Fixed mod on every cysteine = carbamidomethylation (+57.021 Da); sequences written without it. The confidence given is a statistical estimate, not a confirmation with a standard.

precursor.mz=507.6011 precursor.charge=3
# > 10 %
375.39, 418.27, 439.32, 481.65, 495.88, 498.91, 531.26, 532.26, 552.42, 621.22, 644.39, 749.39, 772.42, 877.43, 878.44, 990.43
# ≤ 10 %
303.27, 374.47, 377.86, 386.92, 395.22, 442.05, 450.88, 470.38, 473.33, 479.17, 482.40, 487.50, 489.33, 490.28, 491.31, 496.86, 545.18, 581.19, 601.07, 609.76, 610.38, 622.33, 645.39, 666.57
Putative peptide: YCALLQQLIDQR, probability 0.99
Molecular formula: C66H109N19O20S
Matched intensity: 78%
Backbone bonds with an ion: 7 of 11
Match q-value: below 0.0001
Order not shown by the fragments: Y1-A3, Q11-R12
Annotated peaks: 303.27 y2, 375.39 b6++, 377.86 y6-H2O++, 386.92 y6++, 395.22 b3, 418.27 y3, 439.32 b7++, 450.88 y7++, 495.88 b8++, 531.26 y4, 532.26 y4 iso1, 552.42 b9++, 609.76 b10++, 621.22 b5, 622.33 b5 iso1, 644.39 y5, 645.39 y5 iso1, 749.39 b6, 772.42 y6, 877.43 b7, 878.44 b7 iso1, 990.43 b8

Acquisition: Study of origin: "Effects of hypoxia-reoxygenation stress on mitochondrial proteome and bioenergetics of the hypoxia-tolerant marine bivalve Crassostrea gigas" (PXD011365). The specimen is from Magallana gigas. Experimental condition: material: gill mitochondria; extract: phosphoprotein-enriched mitochondrial proteins. Peptides were generated by digestion with trypsin. Fragment m/z values are accurate only to about 0.5.